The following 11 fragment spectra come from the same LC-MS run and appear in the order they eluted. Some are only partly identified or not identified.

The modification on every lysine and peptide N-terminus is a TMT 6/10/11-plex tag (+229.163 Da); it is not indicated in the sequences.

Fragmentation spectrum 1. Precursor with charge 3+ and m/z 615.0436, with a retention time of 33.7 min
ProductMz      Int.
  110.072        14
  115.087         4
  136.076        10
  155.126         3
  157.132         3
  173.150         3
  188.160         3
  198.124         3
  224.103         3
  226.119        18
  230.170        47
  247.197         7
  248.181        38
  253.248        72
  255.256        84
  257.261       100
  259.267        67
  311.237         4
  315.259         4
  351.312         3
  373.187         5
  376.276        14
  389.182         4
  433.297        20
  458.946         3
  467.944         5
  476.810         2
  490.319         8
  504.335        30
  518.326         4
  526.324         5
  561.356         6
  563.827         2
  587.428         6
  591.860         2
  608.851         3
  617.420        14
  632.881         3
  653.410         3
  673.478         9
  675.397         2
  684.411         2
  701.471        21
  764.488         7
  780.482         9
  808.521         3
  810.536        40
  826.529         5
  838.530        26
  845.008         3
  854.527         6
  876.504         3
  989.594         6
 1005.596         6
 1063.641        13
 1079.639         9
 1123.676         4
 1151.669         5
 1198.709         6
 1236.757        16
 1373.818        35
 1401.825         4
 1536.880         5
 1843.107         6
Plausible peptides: {"KNHP[+15.9949]QFLAGK": "about even", "KNH[+15.9949]PQFLAGK": "less likely"}
The fragments leave the site open.
Assigned peaks for the leading candidate:
110.072  immonium H
230.170  cleaved tag
376.276  y_1
389.182  int(P[+15.9949]QF)
433.297  y_2
504.335  y_3
587.428  b_1
617.420  y_4
673.478  a_2
701.471  b_2
764.488  y_5
810.536  a_3
838.530  b_3
1005.596  y_7
1079.639  b_5
1843.107  precursor

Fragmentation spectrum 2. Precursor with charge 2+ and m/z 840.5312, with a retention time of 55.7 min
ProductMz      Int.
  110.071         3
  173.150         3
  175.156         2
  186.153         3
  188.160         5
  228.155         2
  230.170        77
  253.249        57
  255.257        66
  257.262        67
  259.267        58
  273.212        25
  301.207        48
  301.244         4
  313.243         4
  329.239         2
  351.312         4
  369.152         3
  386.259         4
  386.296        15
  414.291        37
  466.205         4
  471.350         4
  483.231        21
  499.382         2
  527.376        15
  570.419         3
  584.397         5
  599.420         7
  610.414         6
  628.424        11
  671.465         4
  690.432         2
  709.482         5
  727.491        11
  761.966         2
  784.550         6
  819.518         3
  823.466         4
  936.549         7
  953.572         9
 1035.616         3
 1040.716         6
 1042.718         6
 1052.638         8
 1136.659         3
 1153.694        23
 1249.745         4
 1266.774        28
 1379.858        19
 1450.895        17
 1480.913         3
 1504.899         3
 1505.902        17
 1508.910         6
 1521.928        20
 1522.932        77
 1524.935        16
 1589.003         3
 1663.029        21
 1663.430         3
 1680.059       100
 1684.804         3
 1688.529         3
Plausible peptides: {"AILTVLKPND[-18.0106]R": "more likely than not"}
Assigned peaks:
230.170  cleaved tag
273.212  a_1
301.207  b_1
369.152  y_3-17
386.296  a_2
414.291  b_2
466.205  y_4-17
483.231  y_4
499.382  a_3
527.376  b_3
570.419  int(VLK)
599.420  b_7^2
610.414  b_4-18
628.424  b_4
671.465  int(TVLK)
690.432  y_10^2
709.482  b_5-18
727.491  b_5
823.466  y_5-17
936.549  y_6-17
953.572  y_6
1035.616  y_7-17
1052.638  y_7
1136.659  y_8-17
1153.694  y_8
1249.745  y_9-17
1266.774  y_9
1379.858  y_10
1680.059  precursor

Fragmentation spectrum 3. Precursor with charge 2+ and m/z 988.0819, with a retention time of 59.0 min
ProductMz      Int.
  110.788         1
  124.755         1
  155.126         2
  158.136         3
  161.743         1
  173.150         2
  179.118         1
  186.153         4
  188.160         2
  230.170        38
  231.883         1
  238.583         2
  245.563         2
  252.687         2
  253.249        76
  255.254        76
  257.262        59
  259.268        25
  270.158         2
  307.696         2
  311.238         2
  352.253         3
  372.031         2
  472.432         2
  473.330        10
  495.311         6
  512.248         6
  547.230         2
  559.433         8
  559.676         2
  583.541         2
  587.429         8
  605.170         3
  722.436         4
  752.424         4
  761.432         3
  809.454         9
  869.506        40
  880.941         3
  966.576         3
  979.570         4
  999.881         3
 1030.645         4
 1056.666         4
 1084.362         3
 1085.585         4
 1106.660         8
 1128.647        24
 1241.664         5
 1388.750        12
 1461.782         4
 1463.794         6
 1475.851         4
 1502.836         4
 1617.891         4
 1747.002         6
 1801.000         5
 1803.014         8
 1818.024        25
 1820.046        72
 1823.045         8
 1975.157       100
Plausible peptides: none found

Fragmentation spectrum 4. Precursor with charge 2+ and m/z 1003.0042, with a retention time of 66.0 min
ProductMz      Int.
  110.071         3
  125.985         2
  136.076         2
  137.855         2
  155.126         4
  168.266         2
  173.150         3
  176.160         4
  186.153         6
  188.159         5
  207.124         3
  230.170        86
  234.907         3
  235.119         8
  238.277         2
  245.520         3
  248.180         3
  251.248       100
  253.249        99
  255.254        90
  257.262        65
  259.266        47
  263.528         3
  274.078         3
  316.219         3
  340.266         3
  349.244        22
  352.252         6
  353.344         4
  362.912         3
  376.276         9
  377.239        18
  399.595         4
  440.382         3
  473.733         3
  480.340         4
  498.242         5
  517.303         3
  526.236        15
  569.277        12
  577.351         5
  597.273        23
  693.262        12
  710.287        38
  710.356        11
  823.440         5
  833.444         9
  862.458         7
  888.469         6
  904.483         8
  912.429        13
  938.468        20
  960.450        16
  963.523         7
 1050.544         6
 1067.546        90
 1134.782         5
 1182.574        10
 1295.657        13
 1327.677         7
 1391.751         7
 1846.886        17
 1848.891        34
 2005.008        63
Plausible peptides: none found

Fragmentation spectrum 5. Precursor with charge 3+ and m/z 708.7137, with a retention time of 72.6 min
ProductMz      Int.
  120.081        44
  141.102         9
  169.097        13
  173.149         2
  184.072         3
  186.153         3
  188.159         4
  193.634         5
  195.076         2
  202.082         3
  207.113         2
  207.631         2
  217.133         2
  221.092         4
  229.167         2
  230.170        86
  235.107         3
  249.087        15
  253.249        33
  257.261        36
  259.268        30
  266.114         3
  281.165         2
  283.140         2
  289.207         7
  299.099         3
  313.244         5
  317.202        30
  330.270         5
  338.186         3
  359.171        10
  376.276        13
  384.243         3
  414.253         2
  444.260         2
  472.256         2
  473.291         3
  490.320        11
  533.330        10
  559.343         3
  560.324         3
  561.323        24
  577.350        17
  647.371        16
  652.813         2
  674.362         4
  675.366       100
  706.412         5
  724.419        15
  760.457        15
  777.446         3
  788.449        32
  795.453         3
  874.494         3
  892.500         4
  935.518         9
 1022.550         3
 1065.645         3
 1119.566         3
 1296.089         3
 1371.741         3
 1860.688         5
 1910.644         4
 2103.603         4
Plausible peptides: not identified

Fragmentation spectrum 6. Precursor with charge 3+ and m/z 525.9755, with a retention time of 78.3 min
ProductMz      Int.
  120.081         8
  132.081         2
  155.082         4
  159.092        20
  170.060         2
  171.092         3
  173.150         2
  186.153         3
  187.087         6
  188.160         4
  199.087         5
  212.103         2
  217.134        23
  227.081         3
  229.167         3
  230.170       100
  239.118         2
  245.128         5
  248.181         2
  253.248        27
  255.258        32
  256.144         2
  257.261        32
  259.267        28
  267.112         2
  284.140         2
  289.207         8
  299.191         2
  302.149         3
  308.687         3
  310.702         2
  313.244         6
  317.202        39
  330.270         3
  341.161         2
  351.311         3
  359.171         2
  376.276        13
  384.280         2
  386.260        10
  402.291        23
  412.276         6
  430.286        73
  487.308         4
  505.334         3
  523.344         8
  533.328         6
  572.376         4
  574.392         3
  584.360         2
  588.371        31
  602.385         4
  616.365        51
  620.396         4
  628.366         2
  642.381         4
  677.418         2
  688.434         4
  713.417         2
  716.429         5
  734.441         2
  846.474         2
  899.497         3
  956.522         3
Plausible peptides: no confident match

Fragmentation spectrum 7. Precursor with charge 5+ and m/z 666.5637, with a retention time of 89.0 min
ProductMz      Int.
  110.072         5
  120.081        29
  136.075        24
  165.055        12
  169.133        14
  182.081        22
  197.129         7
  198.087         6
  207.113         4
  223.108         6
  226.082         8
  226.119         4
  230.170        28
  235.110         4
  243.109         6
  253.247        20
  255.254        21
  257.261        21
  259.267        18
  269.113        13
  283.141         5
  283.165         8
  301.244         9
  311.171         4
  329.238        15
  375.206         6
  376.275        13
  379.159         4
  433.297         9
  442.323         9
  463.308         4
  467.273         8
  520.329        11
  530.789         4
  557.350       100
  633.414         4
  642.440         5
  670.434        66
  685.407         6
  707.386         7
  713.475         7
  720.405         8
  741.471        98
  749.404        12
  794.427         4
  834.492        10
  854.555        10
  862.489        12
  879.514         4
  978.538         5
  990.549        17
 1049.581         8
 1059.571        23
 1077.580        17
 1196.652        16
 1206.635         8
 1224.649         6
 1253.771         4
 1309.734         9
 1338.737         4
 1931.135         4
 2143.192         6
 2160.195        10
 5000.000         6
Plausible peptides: {"VLDLAIPVNRPGQLQSFLLSGNQNQQSY": "highly likely"}
Assigned peaks:
120.081  immonium F
136.075  immonium Y
169.133  int(PV-28)
182.081  y_1
197.129  int(PV)
207.113  int(SF-28)
230.170  cleaved tag
235.110  int(SF)
243.109  int(NQ)
269.113  y_2
283.141  int(PGQ)
301.244  a_1
311.171  int(PVN)
329.238  b_1
379.159  y_3-18
442.323  b_2
467.273  int(PVNR)
557.350  b_3
642.440  a_4
670.434  b_4
713.475  a_5
741.471  b_5
854.555  b_6
1931.135  b_16

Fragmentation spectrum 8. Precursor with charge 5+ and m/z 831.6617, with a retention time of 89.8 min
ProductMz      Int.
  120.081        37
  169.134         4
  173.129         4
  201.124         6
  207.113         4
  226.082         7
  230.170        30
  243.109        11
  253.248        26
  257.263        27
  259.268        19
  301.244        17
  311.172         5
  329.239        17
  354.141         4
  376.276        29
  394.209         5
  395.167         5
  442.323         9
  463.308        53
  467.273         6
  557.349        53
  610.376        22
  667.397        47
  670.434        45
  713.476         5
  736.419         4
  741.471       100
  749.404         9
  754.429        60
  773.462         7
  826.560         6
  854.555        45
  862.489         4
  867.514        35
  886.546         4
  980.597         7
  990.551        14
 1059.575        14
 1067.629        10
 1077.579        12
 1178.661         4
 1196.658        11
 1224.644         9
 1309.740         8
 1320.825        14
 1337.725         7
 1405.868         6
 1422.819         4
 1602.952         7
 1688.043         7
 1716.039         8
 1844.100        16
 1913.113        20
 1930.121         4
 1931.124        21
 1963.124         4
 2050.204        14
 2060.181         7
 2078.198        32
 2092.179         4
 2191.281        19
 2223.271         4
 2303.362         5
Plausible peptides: {"DDEDELRVLDLAIPVNRPGQIQNQQSILSGFSK with an M+1 precursor": "more likely than not", "DDEDELRVLDLAIPVNRPGQIQNQQ[+0.9840]SILSGFSK": "less likely", "DDEDELRVLDLAIPVNRPGQIQN[+0.9840]QQSILSGFSK": "less likely", "DDEDELRVLDLAIPVN[+0.9840]RPGQIQNQQSILSGFSK": "less likely"}
A deamidated peptide is hard to tell from a heavier isotope of the unmodified one.
Species: Pisum sativum
Assigned peaks for the leading candidate:
120.081  immonium F
230.170  cleaved tag
311.172  int(PVN)
376.276  y_1
463.308  y_2
467.273  int(PVNR)
610.376  y_3
667.397  y_4
736.419  y_5-18
754.429  y_5
867.514  y_6
980.597  y_7
1067.629  y_8
1178.661  y_9-17

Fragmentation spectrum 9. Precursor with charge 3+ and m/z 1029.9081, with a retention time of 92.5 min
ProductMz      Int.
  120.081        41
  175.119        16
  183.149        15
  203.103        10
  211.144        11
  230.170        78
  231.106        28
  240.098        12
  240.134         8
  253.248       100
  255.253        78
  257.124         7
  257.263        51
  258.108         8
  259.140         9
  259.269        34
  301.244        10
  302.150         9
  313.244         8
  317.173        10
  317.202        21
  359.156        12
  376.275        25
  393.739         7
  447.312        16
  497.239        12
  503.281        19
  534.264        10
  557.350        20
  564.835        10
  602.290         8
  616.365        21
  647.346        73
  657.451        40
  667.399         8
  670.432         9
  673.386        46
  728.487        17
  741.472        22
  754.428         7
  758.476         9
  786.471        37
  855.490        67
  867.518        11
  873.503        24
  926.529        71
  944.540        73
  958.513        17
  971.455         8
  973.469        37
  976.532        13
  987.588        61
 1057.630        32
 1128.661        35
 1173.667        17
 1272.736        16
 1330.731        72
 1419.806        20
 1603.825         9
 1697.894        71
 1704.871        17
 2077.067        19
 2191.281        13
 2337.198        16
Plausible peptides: {"TSKPDWVFYDFASGWLAPIAK with an M+1 precursor": "almost certain"}
Species: Pisum sativum
Assigned peaks:
120.081  immonium F
230.170  cleaved tag
376.275  y_1
447.312  y_2
657.451  y_4
728.487  y_5
758.476  b_3-17
987.588  b_5
1173.667  b_6
1272.736  b_7
1419.806  b_8
1697.894  b_10

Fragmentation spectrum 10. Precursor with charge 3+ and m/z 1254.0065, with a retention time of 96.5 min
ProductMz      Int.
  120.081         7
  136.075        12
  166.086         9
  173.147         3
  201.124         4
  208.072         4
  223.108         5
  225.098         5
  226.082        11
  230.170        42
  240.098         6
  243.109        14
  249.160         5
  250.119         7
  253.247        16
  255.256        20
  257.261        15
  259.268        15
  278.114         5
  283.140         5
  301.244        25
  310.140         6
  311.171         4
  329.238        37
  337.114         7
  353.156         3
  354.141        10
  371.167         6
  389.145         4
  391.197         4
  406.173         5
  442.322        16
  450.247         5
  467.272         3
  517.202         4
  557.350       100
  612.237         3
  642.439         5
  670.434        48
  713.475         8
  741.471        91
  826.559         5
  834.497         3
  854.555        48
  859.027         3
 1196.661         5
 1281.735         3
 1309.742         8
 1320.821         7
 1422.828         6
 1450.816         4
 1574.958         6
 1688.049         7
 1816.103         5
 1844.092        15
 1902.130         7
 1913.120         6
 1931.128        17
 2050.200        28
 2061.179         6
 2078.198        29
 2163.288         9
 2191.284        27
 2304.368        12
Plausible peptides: {"VLDLAIPVNRPGQLQSFLLSGNQNQQNYLSGF": "almost certain"}
Assigned peaks:
120.081  immonium F
136.075  immonium Y
166.086  y_1
201.124  int(LS)
223.108  y_2
230.170  cleaved tag
243.109  int(NQ)
250.119  int(NY-28)
278.114  int(NY)
283.140  int(PGQ)
301.244  a_1
310.140  y_3
311.171  int(PVN)
329.238  b_1
371.167  int(QNQ)
391.197  int(NYL)
406.173  int(QNY)
442.322  b_2
467.272  int(PVNR)
557.350  b_3
642.439  a_4
670.434  b_4
713.475  a_5
741.471  b_5
826.559  a_6
854.555  b_6
1281.735  b_22^2
1320.821  b_10
1816.103  a_15
1844.092  b_15
1913.120  b_16-18
1931.128  b_16
2050.200  a_17
2061.179  b_17-17
2078.198  b_17
2163.288  a_18
2191.284  b_18
2304.368  b_19

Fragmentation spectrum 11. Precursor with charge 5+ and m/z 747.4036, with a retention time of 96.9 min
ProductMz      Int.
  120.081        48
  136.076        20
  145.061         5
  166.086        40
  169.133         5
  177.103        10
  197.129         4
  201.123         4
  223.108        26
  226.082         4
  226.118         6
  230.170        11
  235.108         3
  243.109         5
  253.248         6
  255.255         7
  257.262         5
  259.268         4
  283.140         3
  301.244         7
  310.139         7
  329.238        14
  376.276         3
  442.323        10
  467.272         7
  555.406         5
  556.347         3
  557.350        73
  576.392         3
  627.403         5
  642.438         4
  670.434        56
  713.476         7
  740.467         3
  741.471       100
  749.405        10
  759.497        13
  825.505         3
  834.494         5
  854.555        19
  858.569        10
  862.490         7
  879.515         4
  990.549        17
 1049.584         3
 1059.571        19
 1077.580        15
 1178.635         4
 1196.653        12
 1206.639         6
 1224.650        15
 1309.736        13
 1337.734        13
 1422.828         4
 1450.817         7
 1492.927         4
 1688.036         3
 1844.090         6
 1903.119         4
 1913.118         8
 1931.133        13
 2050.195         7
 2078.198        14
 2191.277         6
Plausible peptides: {"VLDLAIPVNRPGQLQSFLLSGNQNQQSYLSGF": "highly likely"}
Assigned peaks:
120.081  immonium F
136.076  immonium Y
145.061  int(SG)
166.086  y_1
169.133  int(PV-28)
197.129  int(PV)
201.123  int(LS)
223.108  y_2
230.170  cleaved tag
235.108  int(SF)
243.109  int(NQ)
283.140  int(PGQ)
301.244  a_1
310.139  y_3
329.238  b_1
442.323  b_2
467.272  int(PVNR)
557.350  b_3
642.438  a_4
670.434  b_4
713.476  a_5
741.471  b_5
854.555  b_6
1844.090  b_15
1913.118  b_16-18
1931.133  b_16
2050.195  a_17
2078.198  b_17
2191.277  b_18

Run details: Sample: Lathyrus oleraceus subsp. oleraceus. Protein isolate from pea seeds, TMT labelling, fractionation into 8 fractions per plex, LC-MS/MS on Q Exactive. Sample conditions: material: seed protein isolate. Digestion of the proteins employed trypsin. Spectrometer: Q Exactive.